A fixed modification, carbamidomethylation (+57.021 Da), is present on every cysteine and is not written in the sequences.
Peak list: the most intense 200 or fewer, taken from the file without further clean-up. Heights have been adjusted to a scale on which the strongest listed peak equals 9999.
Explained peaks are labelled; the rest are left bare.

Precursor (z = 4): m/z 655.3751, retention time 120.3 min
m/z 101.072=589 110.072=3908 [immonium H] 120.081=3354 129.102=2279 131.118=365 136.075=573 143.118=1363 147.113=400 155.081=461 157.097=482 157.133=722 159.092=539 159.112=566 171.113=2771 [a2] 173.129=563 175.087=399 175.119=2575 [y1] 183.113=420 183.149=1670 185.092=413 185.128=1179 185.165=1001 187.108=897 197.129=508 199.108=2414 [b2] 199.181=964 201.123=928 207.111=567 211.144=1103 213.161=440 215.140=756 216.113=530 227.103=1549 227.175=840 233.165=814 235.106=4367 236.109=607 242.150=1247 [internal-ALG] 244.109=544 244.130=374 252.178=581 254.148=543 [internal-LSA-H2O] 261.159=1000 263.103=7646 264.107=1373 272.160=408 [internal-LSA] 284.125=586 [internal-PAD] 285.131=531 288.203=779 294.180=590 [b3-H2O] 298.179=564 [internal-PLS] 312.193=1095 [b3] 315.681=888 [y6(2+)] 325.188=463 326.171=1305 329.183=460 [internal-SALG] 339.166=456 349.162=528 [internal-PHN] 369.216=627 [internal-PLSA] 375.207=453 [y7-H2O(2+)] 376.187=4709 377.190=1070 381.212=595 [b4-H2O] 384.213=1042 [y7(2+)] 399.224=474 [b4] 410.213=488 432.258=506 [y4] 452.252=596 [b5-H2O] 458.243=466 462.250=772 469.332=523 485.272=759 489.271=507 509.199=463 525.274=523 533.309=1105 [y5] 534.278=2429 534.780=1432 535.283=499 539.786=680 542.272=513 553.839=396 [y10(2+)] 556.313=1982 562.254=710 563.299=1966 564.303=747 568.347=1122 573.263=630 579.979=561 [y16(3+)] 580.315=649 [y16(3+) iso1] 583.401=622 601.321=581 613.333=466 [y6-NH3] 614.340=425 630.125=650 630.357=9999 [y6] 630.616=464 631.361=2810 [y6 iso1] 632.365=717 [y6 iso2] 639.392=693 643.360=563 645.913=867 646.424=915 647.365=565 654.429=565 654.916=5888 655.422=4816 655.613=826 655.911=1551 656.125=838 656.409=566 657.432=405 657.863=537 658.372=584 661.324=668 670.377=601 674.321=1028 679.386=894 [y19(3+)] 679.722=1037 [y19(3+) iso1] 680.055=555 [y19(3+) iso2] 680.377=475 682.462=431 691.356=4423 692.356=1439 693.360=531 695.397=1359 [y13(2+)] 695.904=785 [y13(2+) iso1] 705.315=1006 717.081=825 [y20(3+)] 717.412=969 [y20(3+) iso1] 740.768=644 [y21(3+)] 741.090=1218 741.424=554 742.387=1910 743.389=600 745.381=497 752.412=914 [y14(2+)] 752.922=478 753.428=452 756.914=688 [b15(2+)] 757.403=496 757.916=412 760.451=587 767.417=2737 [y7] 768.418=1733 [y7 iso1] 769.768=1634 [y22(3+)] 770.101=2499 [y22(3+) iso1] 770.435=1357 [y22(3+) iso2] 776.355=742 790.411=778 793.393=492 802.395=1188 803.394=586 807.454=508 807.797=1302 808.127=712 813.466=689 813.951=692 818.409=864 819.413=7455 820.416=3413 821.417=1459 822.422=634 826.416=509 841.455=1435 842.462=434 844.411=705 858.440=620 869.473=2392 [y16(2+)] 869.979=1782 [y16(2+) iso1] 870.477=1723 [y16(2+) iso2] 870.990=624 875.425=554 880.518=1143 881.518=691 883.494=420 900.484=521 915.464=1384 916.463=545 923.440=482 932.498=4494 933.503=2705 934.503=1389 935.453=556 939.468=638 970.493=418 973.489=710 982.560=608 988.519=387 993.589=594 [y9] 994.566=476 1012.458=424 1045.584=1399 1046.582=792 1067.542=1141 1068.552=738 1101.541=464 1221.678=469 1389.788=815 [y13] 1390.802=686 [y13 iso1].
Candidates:
1) TPLSALGLKPHNPADILLHPTGVTR (confidence 0.99)
Chemical formula: C118H196N34O33; Error: +0.3 ppm; Bonds covered: 15 of 24; Precursor neutral mass: 2617.471 Da

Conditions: Species of origin: Homo sapiens. Sample details: material: FFPE prostate tissue; extract: whole cell protein extract; method: super-SILAC spike-in, SAX fractionation, Q Exactive. Fragment ions were generated by HCD.